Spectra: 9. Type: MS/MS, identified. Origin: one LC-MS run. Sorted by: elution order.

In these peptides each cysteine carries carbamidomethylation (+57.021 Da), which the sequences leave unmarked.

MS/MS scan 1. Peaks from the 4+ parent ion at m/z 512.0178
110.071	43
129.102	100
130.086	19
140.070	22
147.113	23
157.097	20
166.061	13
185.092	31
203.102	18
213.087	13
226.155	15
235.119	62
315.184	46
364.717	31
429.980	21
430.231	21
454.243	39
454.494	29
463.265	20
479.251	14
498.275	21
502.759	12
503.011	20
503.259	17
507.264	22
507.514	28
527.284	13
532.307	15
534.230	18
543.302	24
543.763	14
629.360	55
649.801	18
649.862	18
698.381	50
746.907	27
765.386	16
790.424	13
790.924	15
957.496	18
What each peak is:
147.113,y1
532.307,y4
629.360,y5
315.184,y5++
364.717,y6++
957.496,y9
479.251,y9++
543.302,y10++
698.381,y14++
746.907,y15++
498.275,y15+++
790.424,y16++
527.284,y16+++
429.980,y17++++
454.243,y18++++
129.102,y1-H2O
130.086,y1-NH3
213.087,b2-H2O
534.230,b5-H2O
649.801,b14-H2O++
203.102,a2
507.264,parent-H2O++++
507.514,parent-NH3++++
157.097,internal-GV
185.092,internal-SP
226.155,internal-PK
235.119,internal-PH
110.071,immonium H
430.231,y17++++ iso1
454.494,y18++++ iso1
790.924,y16++ iso1
Suggested sequence: ETPHSPPGGVKGGDVPKQEK isolated at M+1, very strong
Molecular formula: C88H142N26O30
Source protein: CapZ-interacting protein (RCSD1, Q6JBY9)
Residues: 347-366
Species: Homo sapiens

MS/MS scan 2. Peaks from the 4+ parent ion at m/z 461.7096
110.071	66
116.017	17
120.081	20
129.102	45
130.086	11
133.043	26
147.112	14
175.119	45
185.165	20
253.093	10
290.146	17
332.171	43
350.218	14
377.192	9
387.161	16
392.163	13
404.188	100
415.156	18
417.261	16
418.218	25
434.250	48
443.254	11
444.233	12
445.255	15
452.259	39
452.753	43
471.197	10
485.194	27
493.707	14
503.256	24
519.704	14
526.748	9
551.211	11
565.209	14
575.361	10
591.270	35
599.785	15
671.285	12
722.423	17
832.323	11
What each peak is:
175.119,y1
290.146,y2
404.188,y3
503.256,y4
350.218,b3
526.748,b9++
591.270,b10++
671.285,b11++
387.161,y3-NH3
832.323,y7-NH3
185.165,a2
110.071,immonium H
133.043,immonium C(cam)
Suggested sequence: VIHDVCRN(+0.98)GECVNDR, strong
Molecular formula: C72H118N26O27S2
Source protein: Fibrillin-1 (FBN1, P35555)
Residues: 2408-2422
Species: Homo sapiens

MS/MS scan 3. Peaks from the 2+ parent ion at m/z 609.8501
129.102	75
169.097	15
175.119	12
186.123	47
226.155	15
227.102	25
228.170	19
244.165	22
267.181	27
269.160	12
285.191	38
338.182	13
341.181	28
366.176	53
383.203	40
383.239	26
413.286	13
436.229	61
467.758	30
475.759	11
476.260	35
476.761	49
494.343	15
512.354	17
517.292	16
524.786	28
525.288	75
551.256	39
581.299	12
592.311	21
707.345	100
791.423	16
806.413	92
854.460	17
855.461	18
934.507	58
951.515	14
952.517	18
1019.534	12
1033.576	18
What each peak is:
175.119,y1
436.229,y4
551.256,y5
707.345,y7
806.413,y8
934.507,y9
467.758,y9++
1033.576,y10
517.292,y10++
186.123,b2
285.191,b3
413.286,b4
512.354,b5
169.097,b2-NH3
267.181,b3-H2O
494.343,b5-H2O
228.170,internal-KV
Suggested sequence: GKVKVGVN(+0.98)GFGR, very strong
Molecular formula: C54H91N17O15
Source protein: Glyceraldehyde-3-phosphate dehydrogenase (GAPDH, P04406)
Residues: 2-13
Species: Homo sapiens

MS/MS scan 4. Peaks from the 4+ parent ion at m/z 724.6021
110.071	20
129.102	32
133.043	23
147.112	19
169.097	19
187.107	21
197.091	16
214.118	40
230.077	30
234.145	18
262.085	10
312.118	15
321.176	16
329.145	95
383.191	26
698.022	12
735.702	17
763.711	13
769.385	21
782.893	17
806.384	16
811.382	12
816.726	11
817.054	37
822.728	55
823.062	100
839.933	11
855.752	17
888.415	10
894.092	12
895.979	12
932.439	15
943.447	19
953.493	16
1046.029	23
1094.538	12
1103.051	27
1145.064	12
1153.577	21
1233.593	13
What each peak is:
147.112,y1
234.145,y2
321.176,y3
806.384,y7
943.447,y8
782.893,y13++
895.979,y15++
953.493,y16++
1046.029,y18++
1103.051,y19++
735.702,y19+++
1153.577,y20++
769.385,y20+++
1233.593,y21++
822.728,y21+++
855.752,y22+++
894.092,y23+++
214.118,b2
329.145,b3
129.102,y1-H2O
1094.538,y19-NH3++
1145.064,y20-NH3++
197.091,b2-NH3
312.118,b3-NH3
230.077,internal-ND
262.085,internal-CT
110.071,immonium H
133.043,immonium C(cam)
823.062,y21+++ iso1
Suggested sequence: VNDVCTNGQDLIKKNNHHEENISSK isolated at M+2, very strong
Molecular formula: C118H193N39O44S
Source protein: Spectrin alpha chain, non-erythrocytic 1 (SPTAN1, Q13813)
Residues: 1926-1950
Species: Homo sapiens

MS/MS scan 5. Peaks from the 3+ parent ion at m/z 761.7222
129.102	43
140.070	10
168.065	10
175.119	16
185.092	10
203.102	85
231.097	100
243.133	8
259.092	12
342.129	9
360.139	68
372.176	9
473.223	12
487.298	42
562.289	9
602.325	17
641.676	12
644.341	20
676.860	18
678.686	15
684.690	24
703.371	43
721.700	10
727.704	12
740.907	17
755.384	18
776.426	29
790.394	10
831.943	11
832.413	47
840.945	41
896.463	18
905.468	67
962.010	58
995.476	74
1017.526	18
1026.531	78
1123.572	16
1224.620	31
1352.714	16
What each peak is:
175.119,y1
487.298,y4
602.325,y5
703.371,y6
832.413,y7
995.476,y8
1123.572,y9
562.289,y9++
1224.620,y10
Suggested sequence: ANTEVAQWRTKYETDAIQR isolated at M+3, strong
Molecular formula: C98H154N30O33
Source protein: Myosin-2 (MYH2, Q9UKX2)
Residues: 1370-1388
Species: Homo sapiens

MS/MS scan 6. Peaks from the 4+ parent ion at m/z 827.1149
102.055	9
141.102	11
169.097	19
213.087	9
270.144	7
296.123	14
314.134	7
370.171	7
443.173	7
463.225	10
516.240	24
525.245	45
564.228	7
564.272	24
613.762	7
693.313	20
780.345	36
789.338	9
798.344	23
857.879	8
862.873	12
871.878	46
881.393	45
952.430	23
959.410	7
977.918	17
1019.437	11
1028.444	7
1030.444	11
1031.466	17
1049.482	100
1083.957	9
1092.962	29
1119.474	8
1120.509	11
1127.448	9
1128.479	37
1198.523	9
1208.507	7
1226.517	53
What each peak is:
463.225,y4
564.272,y5
693.313,y6
780.345,y7
881.393,y8
952.430,y9
1049.482,y10
525.245,y10++
1120.509,y11
1127.448,b9
564.228,b9++
1226.517,b10
613.762,b10++
798.344,b14++
871.878,b15++
977.918,b17++
1028.444,b18++
1092.962,b19++
1128.479,b20++
1031.466,y10-H2O
516.240,y10-H2O++
1208.507,b10-H2O
789.338,b14-H2O++
862.873,b15-H2O++
1019.437,b18-H2O++
1083.957,b19-H2O++
1119.474,b20-H2O++
102.055,a1
1198.523,a10
141.102,internal-AP-CO
169.097,internal-AP
213.087,internal-PD
270.144,internal-PAT
296.123,internal-PDT-H2O
314.134,internal-PDT
370.171,internal-PSGQ
443.173,internal-PDTE
Suggested sequence: EVCDNSREHVPSGQFPDTEAPATSETSNSR isolated at M+1, strong
Molecular formula: C133H206N42O55S
Source protein: Starch-binding domain-containing protein 1 (STBD1, O95210)
Residues: 106-135
Species: Homo sapiens

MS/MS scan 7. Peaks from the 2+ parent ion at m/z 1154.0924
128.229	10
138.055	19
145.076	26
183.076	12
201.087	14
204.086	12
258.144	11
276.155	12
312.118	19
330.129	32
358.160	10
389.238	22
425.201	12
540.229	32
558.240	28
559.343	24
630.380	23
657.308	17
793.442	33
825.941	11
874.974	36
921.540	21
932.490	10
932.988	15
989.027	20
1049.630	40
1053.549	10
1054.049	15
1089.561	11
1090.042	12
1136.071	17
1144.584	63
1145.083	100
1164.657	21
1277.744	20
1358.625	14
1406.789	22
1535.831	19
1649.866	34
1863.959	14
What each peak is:
276.155,y2
389.238,y3
559.343,y5
630.380,y6
793.442,y7
921.540,y8
1049.630,y9
1164.657,y10
1277.744,y11
1406.789,y12
1535.831,y13
1649.866,y14
874.974,y15++
1863.959,y16
932.490,y16++
989.027,y17++
1053.549,y18++
201.087,b2
330.129,b3
558.240,b5
657.308,b6
258.144,y2-H2O
183.076,b2-H2O
312.118,b3-H2O
425.201,b4-H2O
540.229,b5-H2O
1144.584,parent-H2O++
1145.083,parent-NH3++
358.160,internal-ELD
932.988,y16++ iso1
1054.049,y18++ iso1
Suggested sequence: EAELDVNEELDKKYAGLLEK isolated at M+1, very strong
Molecular formula: C101H164N24O37
Source protein: Platelet-activating factor acetylhydrolase IB subunit beta (PAFAH1B1, P43034)
Residues: 34-53
Species: Homo sapiens

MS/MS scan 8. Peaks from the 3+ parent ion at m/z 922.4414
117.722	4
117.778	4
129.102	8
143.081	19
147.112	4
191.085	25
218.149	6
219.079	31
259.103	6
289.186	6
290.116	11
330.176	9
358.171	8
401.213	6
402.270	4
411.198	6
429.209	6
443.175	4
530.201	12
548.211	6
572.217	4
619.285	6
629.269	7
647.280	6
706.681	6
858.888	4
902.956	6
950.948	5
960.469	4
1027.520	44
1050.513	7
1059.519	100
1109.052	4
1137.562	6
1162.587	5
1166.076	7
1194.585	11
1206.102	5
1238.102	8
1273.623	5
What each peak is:
147.112,y1
218.149,y2
289.186,y3
402.270,y4
902.956,y16++
960.469,y17++
1059.519,y19++
1109.052,y20++
1137.562,y21++
1166.076,y22++
1194.585,y23++
1238.102,y24++
1273.623,y25++
219.079,b2
290.116,b3
548.211,b7
647.280,b8
129.102,y1-H2O
1027.520,y19-CH4SO++
1050.513,y19-H2O++
1162.587,y23-CH4SO++
1206.102,y24-CH4SO++
530.201,b7-H2O
629.269,b8-H2O
191.085,a2
619.285,a8
143.081,internal-AA
259.103,internal-SGGG
358.171,internal-QATG
443.175,internal-PTDE
572.217,internal-PTDEE
Suggested sequence: SMASGGGVPTDEEQATGLEREIM(+15.99)LAAK isolated at M+1, very strong
Molecular formula: C113H190N32O44S2
Source protein: Cytochrome c oxidase subunit 5B, mitochondrial (COX5B, P10606)
Residues: 30-56
Species: Homo sapiens

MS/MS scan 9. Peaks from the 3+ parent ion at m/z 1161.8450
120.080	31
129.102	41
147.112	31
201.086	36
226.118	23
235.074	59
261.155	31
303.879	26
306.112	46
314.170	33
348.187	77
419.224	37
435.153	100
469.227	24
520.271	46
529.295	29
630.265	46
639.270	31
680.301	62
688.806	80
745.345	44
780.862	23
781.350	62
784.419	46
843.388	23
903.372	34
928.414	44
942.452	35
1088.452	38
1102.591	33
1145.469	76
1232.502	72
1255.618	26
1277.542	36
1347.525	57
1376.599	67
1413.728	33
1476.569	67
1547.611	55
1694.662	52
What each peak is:
147.112,y1
261.155,y2
348.187,y3
419.224,y4
520.271,y5
680.301,y6
781.350,y7
928.414,y8
1088.452,y9
1145.469,y10
1232.502,y11
1347.525,y12
1476.569,y13
1547.611,y14
1694.662,y15
235.074,b2
306.112,b3
435.153,b4
903.372,b8
1277.542,b11
1376.599,b12
129.102,y1-H2O
201.086,internal-AE
314.170,internal-IAE
469.227,internal-PEEI
120.080,immonium F
Suggested sequence: SM(+15.99)AEPEEICTLVIAEVFAEDSGCFTCTASNK isolated at M+1, very strong
Molecular formula: C145H228N36O55S4
Source protein: Myopalladin (MYPN, Q86TC9)
Residues: 490-520
Species: Homo sapiens

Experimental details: Organism: Homo sapiens. Recorded for this sample: material: right atrium biopsy; clinical group: mitral valve regurgitation; fraction: 3. The protein sample was treated with trypsin for digestion. Instrument: Q Exactive; fragmentation: HCD.